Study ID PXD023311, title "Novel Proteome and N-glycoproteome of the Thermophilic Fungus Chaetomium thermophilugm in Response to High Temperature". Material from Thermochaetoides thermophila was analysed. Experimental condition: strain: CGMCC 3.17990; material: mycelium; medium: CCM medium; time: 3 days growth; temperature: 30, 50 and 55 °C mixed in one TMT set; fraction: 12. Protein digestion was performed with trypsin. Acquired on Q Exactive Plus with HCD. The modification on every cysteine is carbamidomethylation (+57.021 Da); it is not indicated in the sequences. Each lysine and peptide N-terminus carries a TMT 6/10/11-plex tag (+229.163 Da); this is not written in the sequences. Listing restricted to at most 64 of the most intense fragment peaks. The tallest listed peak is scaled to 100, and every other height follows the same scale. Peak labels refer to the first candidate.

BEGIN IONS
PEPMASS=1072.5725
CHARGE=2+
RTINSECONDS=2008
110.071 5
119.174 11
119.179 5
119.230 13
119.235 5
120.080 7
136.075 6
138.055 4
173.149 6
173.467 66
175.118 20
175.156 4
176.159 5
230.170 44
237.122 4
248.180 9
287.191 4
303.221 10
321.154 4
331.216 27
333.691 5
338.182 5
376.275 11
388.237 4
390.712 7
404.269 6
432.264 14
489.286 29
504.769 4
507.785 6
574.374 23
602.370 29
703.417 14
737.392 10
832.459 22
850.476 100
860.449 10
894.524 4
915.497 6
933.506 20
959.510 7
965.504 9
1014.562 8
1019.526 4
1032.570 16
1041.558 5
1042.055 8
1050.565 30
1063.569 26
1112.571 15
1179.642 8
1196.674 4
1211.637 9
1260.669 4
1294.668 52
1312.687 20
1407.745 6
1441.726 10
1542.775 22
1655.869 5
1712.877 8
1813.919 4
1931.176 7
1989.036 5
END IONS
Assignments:
120.080: immonium F
136.075: immonium Y
175.118: y1
230.170: tag ion
303.221: a1
321.154: y2-NH3
331.216: b1
338.182: y2
404.269: a2
432.264: b2
489.286: b3
574.374: a4
602.370: b4
703.417: b5
737.392: y6
832.459: b6
850.476: y7
915.497: b7-H2O
933.506: b7
965.504: y8
1014.562: b8-H2O
1032.570: b8
1063.569: precursor-H2O++
1112.571: y9
1179.642: b9
1211.637: y10
1294.668: b10
1312.687: y11
1407.745: b11
1441.726: y12
1542.775: y13
1655.869: y14
1712.877: y15
1813.919: y16
First choice: TTGITETVFDLGQLTYR
Conf.: 0.99
Modified residues: only the fixed ones
Molecular formula: C93[13C]4H155N22[15N]O31
Theoretical neutral mass: 2143.1364 Da
Mass error: -2.8 ppm
Matched intensity: 70%
Bonds covered: 13 of 16
Protein match: Guanine nucleotide-binding protein alpha-like protein (CTHT_0062580, G0SE63)
Organism: Chaetomium thermophilum
Order not fixed by the main ion series: G12-T15